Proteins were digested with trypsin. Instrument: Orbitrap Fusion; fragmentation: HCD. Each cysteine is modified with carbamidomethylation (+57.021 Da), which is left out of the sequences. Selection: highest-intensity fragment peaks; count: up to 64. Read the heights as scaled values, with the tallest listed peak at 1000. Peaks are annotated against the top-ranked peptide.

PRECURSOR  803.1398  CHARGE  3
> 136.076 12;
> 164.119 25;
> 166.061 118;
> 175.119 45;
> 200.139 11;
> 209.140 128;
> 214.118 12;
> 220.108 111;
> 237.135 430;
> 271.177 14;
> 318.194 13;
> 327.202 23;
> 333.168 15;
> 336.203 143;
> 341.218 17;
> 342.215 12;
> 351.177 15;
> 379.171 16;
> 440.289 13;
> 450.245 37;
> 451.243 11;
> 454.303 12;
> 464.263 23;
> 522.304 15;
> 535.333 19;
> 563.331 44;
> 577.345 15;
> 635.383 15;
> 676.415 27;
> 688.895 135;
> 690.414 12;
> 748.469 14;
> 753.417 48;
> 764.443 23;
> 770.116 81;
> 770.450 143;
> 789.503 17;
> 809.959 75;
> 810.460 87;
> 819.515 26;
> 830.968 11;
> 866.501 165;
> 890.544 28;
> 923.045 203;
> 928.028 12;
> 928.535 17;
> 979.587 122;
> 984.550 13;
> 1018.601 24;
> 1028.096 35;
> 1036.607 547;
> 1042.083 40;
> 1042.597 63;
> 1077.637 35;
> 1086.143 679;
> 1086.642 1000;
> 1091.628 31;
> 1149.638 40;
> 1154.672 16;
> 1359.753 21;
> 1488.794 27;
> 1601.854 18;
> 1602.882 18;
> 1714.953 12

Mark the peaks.
136.076 is immonium Y, 175.119 is y1, 209.140 is a2, 214.118 is internal VN, 237.135 is b2, 271.177 is y2-NH3, 318.194 is y5(2+), 327.202 is internal VNL, 336.203 is b3, 341.218 is internal NLL, 342.215 is y3-NH3, 351.177 is internal HVN, 440.289 is internal VNLL, 450.245 is b4, 454.303 is internal NLLL, 464.263 is internal HVNL, 522.304 is y4, 535.333 is a5, 563.331 is b5, 635.383 is y5, 676.415 is b6, 688.895 is y12(2+), 748.469 is y6, 753.417 is y13(2+), 770.116 is y20(3+), 770.450 is y20(3+) 13C, 789.503 is b7, 809.959 is y14(2+), 810.460 is y14(2+) 13C, 819.515 is y7, 866.501 is y15(2+), 890.544 is y8, 923.045 is y16(2+), 979.587 is y17(2+), 1018.601 is y9, 1028.096 is y18-NH3(2+), 1036.607 is y18(2+), 1077.637 is y19-NH3(2+), 1086.143 is y19(2+), 1086.642 is y19(2+) 13C, 1149.638 is y10, 1154.672 is y20(2+), 1359.753 is y12-NH3, 1488.794 is y13-NH3, 1714.953 is y15-NH3

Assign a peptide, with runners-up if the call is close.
{"VHVNLLLLEARMQAALLYALR": 0.99}